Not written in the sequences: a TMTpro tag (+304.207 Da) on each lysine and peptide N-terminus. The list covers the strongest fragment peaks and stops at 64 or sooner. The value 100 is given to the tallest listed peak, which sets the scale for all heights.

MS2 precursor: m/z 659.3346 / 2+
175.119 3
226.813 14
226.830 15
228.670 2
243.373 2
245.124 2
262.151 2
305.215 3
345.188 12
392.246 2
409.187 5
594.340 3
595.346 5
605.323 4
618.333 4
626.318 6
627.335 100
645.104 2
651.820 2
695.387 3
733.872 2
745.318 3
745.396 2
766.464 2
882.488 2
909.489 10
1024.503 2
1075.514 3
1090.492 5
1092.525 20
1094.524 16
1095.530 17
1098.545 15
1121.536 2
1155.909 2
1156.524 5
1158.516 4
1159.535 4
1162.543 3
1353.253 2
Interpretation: STTTVDM(ox)SR
Chance of being right: 90%
Elemental formula: C46[13C]7H93N13[15N]2O21S; Monoisotopic mass: 1316.6567 Da; Backbone bonds with an ion: 6 of 8; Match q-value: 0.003
Matched peaks: 175.119 y1, 245.124 y2-NH3, 262.151 y2, 305.215 cleaved tag, 345.188 y3-CH4SO, 392.246 b1, 409.187 y3, 594.340 b3, 627.335 parent-CH4SO^2, 695.387 b4, 909.489 b6

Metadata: The proteins were cleaved with trypsin. Data were collected on Orbitrap Fusion Lumos.